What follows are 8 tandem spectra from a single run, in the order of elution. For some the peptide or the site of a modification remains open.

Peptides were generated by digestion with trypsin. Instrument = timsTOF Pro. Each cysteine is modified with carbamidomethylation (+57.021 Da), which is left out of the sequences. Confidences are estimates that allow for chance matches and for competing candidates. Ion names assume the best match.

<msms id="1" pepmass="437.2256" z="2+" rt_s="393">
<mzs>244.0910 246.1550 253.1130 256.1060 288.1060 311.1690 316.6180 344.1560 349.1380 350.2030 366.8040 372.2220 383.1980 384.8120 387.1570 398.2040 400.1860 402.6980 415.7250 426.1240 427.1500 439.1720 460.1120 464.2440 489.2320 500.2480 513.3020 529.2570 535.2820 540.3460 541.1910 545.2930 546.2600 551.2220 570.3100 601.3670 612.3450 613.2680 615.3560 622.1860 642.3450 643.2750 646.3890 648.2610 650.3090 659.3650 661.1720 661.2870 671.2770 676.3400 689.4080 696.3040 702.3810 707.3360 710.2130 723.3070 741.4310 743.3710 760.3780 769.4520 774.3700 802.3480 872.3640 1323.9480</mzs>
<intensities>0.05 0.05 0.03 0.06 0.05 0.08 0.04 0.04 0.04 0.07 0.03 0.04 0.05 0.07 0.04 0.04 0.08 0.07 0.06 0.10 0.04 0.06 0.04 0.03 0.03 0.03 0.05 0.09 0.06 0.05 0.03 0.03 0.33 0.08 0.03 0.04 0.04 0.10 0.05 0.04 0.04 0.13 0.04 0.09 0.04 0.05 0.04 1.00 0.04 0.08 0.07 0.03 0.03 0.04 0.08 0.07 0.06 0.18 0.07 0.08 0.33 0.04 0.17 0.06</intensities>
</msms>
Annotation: [(246.1550, "y2 +AR"), (546.2600, "y6"), (661.2870, "y7 +D"), (774.3700, "y8 +I"), (643.2750, "y7-H2O"), (244.0910, "DGA internal")]
Best hit: VIDGADGAR
Probability: 85%
Alternatives: none
PTMs: none; Observed mass: 872.437 Da; Order not shown by the fragments: G4-G7, A8-R9

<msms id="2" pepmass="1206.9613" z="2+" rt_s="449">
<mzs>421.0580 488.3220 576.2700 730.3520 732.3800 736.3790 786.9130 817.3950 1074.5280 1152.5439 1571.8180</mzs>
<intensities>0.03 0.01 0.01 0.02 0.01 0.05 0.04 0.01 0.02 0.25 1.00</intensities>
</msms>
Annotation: nothing assigned
Best hit: unknown
Observed mass: 2411.908 Da

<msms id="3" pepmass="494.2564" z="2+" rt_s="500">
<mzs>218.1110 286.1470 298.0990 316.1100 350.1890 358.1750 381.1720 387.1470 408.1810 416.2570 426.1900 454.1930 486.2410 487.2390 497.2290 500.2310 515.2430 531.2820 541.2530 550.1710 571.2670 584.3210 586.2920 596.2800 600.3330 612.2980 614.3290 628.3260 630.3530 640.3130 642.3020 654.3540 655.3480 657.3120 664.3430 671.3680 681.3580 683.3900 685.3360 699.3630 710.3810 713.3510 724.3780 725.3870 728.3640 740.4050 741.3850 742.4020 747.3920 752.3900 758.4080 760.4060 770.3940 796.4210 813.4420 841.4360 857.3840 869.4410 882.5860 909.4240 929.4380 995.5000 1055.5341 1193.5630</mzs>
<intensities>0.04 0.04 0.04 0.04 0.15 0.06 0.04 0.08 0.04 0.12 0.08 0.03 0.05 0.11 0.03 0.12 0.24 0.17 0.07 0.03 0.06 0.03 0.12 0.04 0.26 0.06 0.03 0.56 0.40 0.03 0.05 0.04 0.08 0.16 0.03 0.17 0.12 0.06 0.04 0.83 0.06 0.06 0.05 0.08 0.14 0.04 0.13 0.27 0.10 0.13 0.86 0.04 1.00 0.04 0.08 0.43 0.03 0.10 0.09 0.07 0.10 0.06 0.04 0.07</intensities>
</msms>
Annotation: [(218.1110, "y2 +AQ"), (531.2820, "y5 +ELA"), (630.3530, "y6 +V"), (358.1750, "b4"), (586.2920, "b6 +VE"), (699.3630, "b7 +L"), (770.3940, "b8 +A"), (841.4360, "b9 +A"), (681.3580, "b7-H2O"), (752.3900, "b8-H2O"), (671.3680, "a7"), (813.4420, "a9")]
Best hit: QASAVELAAQ
Probability: 70%
Alternatives: none
Observed mass: 986.498 Da

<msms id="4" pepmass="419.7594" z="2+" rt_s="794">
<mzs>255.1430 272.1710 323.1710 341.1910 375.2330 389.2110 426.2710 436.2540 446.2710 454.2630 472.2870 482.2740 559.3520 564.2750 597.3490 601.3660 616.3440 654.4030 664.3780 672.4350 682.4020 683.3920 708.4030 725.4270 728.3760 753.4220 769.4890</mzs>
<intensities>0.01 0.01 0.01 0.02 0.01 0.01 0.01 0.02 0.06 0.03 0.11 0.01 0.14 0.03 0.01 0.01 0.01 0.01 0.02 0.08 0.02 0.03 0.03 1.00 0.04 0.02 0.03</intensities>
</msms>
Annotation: nothing assigned
Best hit: no reliable match
Observed mass: 837.504 Da

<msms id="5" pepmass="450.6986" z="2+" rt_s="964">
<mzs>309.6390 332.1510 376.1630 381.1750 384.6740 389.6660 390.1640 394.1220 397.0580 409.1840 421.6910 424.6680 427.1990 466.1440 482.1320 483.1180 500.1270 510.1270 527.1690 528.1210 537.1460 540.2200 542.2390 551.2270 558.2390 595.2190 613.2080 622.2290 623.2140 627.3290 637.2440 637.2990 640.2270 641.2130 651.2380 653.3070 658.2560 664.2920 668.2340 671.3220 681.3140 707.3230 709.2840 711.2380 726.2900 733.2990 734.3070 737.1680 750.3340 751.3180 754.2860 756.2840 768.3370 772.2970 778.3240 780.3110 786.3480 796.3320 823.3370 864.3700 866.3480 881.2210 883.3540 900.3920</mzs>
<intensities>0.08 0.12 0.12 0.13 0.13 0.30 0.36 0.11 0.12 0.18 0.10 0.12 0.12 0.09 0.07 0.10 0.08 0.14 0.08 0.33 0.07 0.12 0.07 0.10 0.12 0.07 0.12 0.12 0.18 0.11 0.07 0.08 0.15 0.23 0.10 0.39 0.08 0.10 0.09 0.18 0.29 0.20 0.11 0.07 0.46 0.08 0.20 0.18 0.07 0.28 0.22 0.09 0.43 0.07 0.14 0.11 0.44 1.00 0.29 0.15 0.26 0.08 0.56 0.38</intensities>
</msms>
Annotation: nothing assigned
Best hit: unknown
Observed mass: 899.383 Da

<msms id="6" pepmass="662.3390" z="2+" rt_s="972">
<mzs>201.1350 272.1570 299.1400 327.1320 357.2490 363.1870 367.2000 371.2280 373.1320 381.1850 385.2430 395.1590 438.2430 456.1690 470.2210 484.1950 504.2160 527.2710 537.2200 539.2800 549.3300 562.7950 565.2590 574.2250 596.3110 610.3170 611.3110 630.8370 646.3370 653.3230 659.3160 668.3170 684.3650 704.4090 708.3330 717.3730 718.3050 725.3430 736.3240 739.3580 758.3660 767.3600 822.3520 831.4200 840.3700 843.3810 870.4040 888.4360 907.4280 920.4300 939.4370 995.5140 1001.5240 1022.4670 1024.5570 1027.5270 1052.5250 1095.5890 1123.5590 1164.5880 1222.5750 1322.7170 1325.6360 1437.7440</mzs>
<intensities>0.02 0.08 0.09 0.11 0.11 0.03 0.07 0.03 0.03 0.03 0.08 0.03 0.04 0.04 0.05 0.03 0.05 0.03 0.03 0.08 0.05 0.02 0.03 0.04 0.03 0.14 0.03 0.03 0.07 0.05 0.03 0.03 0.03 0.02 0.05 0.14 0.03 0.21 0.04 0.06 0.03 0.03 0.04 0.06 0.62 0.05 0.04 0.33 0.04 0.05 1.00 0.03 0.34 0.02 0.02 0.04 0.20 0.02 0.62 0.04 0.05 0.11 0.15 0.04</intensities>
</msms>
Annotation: nothing assigned
Best hit: none found
Observed mass: 1322.663 Da

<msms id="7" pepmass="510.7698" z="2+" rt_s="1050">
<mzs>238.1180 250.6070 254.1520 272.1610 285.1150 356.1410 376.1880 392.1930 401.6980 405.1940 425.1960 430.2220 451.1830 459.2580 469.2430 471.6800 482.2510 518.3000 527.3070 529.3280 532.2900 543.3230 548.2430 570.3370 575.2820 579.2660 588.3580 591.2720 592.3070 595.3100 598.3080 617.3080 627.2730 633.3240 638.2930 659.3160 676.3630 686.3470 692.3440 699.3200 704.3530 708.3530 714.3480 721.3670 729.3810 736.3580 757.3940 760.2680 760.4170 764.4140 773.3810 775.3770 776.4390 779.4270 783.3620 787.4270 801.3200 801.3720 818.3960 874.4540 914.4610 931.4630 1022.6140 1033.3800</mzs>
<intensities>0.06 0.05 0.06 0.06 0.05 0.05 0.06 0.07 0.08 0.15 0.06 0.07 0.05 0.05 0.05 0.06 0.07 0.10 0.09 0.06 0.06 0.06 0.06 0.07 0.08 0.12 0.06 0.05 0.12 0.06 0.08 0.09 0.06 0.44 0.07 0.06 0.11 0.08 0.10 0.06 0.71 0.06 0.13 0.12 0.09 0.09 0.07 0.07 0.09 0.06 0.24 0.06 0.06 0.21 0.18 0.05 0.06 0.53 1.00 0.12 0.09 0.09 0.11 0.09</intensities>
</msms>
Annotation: nothing assigned
Best hit: unknown
Observed mass: 1019.525 Da

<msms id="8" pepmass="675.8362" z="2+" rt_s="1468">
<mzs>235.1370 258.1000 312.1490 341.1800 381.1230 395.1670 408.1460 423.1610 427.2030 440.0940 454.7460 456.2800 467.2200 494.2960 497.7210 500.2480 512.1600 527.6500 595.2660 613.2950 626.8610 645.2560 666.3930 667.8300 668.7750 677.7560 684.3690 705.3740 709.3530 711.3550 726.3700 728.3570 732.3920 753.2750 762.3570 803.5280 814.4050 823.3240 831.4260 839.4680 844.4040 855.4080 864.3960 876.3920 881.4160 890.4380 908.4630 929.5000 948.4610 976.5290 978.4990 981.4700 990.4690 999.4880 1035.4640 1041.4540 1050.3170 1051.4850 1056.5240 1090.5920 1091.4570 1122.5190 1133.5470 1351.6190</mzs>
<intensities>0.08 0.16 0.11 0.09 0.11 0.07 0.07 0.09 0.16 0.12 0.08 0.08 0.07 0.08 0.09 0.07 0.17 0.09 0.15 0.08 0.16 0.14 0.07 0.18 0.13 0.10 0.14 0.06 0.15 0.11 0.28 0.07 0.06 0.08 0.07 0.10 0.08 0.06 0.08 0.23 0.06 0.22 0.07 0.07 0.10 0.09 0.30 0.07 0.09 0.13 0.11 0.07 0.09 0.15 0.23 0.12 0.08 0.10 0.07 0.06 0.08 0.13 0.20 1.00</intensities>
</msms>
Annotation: [(981.4700, "y9"), (613.2950, "b7"), (726.3700, "b8 +I"), (839.4680, "b9 +I"), (999.4880, "b10 +C"), (1133.5470, "y11-H2O"), (467.2200, "b6-NH3"), (709.3530, "b8-NH3")]
Best hit: QAGLGGEIICYVA
Probability: 85%
Alternatives: none
PTMs: only the fixed ones; Observed mass: 1349.658 Da; Order not shown by the fragments: Q1-L4, G5-E7, Y11-A13